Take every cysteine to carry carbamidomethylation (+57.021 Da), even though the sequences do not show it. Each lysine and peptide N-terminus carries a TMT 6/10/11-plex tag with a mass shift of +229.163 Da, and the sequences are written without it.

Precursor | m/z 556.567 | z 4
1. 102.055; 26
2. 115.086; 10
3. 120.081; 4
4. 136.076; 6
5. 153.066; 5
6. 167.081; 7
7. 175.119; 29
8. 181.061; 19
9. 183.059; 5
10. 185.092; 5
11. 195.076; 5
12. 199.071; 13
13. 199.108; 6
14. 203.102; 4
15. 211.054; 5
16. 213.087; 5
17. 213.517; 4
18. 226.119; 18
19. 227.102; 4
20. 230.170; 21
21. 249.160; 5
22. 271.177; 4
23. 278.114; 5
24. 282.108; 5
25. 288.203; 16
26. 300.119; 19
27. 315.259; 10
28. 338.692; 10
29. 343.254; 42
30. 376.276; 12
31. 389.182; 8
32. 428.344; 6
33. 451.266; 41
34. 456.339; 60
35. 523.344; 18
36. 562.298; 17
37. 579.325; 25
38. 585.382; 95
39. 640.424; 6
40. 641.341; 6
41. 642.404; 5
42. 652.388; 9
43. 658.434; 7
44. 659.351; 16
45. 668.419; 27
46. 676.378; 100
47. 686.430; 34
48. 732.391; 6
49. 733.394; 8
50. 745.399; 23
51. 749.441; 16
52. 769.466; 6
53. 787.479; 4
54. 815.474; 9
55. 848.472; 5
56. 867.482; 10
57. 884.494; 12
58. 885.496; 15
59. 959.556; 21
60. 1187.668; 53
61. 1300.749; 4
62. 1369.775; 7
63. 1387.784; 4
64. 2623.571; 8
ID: EGAKDIDISSPEFK
P(correct): 90%
Alternative assignments: -
Molecular formula: C91[13C]12H166N19[15N]3O31
Monoisotopic mass: 2222.2403 Da
Cleavages seen: 8 of 13
Organism: Homo sapiens
Residues the ladder does not order: E1-D5, I6-D7
Fragment annotation: 1187.668: b7 | 102.055: immonium E | 230.170: intact tag | 959.556: b5 | 523.344: y2 | 749.441: y4 | 376.276: y1 | 652.388: y3 | 1369.775: b9-H2O | 1300.749: b8 | 1387.784: b9 | 120.081: immonium F

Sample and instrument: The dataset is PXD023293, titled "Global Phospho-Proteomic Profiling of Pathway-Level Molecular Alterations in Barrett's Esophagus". This one is from Homo sapiens. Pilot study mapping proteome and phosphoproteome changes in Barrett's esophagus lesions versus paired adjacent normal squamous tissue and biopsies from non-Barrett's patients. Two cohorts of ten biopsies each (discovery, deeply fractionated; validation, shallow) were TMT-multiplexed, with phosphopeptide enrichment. Experimental condition: material: esophageal biopsy; multiplexed: Barrett's esophagus, paired adjacent normal and non-Barrett's control biopsies. Peptides were produced with trypsin as the protease. What were the spectra measured on? Q Exactive HF-X. Where isotope peaks gave a fragment's charge, it was converted to its singly charged m/z.